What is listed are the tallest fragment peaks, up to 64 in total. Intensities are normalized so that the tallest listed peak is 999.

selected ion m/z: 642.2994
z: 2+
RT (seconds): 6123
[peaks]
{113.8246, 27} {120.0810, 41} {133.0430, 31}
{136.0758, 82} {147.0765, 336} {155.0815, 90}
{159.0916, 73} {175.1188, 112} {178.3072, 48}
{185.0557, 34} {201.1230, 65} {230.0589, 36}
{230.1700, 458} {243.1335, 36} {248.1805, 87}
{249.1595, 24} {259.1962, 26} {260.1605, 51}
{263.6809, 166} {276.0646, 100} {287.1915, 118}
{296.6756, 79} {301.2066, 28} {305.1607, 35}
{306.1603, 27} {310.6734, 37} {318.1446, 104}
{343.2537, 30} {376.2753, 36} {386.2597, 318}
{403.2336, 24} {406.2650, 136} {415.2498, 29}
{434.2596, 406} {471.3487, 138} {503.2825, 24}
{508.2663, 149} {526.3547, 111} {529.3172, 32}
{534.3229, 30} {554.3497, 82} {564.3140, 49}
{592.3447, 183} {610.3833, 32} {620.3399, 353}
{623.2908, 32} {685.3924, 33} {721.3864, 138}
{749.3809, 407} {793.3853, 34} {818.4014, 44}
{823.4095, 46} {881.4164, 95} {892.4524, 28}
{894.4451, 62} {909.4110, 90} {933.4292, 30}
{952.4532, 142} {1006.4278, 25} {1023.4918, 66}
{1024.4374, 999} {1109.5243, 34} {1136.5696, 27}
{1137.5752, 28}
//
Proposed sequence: [+229.1629]-GFWEC[+57.0215]DIQ (prob. 99%)
Modified residues: a TMT 6/10/11-plex tag on the N-terminus and carbamidomethylation on C5
Calculated mass: 1282.5855 Da
Error: -1.0 ppm
Explained intensity: 60%
Bond coverage: 7 of 7
From protein: Cytochrome P450 3A13 (Cyp3a13, Q64464)
Position in protein: 56-63
Peptide ends: one end was not made by the enzyme
Order not shown by the fragments: none
Explained peaks: 147.0765: y1, 260.1605: y2, 287.1915: b1, 434.2596: b2, 620.3399: b3, 749.3809: b4, 909.4110: b5, 1024.4374: b6, 243.1335: y2-NH3, 1006.4278: b6-H2O, 259.1962: a1, 406.2650: a2, 592.3447: a3, 721.3864: a4, 881.4164: a5, 276.0646: int C[+57.0215]D, 120.0810: imm. F, 133.0430: imm. C(cam), 159.0916: imm. W, 230.1700: whole tag

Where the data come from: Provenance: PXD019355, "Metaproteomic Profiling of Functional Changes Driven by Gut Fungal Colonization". Taxonomy: Mus musculus. Digestion: trypsin. Which instrument and fragmentation? Orbitrap Fusion Lumos and HCD.